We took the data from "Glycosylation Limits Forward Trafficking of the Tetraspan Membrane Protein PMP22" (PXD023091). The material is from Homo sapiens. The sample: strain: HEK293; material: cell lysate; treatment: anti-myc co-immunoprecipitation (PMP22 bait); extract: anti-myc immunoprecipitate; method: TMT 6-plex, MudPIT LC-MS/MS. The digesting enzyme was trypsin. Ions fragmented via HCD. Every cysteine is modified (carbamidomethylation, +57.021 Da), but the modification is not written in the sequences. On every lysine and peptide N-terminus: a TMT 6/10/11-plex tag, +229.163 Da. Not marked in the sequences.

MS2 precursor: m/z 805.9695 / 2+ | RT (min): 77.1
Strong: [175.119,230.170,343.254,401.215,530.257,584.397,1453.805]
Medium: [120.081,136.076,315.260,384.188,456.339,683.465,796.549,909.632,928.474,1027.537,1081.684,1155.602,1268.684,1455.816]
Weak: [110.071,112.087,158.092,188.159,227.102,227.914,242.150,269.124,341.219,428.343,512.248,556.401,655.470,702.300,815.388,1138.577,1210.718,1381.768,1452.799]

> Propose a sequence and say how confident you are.
LIQVLIGDEPER (confident, 99%)

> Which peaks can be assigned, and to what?
230.170	whole tag
530.257	y4
343.254	b1
401.215	y3
584.397	b3
175.119	y1
1268.684	y11
683.465	b4
796.549	b5
456.339	b2
315.260	a1
384.188	y3-NH3
1155.602	y10
1081.684	b8
909.632	b6
928.474	y8
1027.537	y9
512.248	y4-H2O
227.102	EP internal
815.388	y7
1210.718	b9
702.300	y6
341.219	IQV internal
655.470	a4
428.343	a2
556.401	a3
242.150	IQ internal
158.092	y1-NH3
1138.577	y10-NH3
112.087	R-NH3 immonium

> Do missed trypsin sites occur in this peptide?
No missed sites.

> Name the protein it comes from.
Protein HGH1 homolog (HGH1, Q9BTY7), residues 334 to 345.

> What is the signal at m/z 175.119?
m/z 175.119 is assigned as y1, that is, the last residue (R), charge 1+.